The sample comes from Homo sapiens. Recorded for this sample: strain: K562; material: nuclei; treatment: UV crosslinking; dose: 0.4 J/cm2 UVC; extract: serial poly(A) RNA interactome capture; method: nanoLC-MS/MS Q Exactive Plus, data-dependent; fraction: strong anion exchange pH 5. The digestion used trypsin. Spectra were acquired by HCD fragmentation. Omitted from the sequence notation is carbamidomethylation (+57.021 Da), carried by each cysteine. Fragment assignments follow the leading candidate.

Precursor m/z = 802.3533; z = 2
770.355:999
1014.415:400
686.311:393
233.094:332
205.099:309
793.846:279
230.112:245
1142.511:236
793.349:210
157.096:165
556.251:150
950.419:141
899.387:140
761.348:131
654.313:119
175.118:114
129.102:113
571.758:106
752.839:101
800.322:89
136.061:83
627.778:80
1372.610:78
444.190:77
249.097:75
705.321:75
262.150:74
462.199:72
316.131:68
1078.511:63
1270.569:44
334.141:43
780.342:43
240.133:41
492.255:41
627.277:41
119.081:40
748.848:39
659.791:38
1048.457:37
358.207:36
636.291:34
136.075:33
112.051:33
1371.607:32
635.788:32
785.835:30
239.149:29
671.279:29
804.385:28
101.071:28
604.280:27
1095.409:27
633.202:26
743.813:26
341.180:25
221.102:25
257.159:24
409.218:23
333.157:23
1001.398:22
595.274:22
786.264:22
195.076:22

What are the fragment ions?
y1 (175.118); y2 (262.150); y3 (409.218); y4 (556.251); y5 (671.279); y6 (800.322); y7 (899.387); y8 (1014.415); y9 (1142.511); y9^2+ (571.758); y10 (1270.569); y10^2+ (635.788); y11 (1371.607); y11^2+ (686.311); b2 (233.094); b3 (334.141); b4 (462.199); b6 (705.321); b7 (804.385); b9 (1048.457); y4-CH4SO (492.255); y8-CH4SO (950.419); y9-CH4SO (1078.511); y10-NH3^2+ (627.277); y11-CH4SO^2+ (654.313); b3-H2O (316.131); b4-H2O (444.190); a2 (205.099); p-CH4SO^2+ (770.355); p-H2O^2+ (793.349); p-NH3^2+ (793.846); int TQ (230.112); int QK (257.159); int TQK (358.207); Q immonium (101.071); y10^2+ 13C (636.291)

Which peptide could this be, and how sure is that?
- TMTQKDVEDM(ox)FSR (secure)

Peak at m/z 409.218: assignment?
The identity of the m/z 409.218 peak is y3: the last 3 residues (FSR), charge 1+.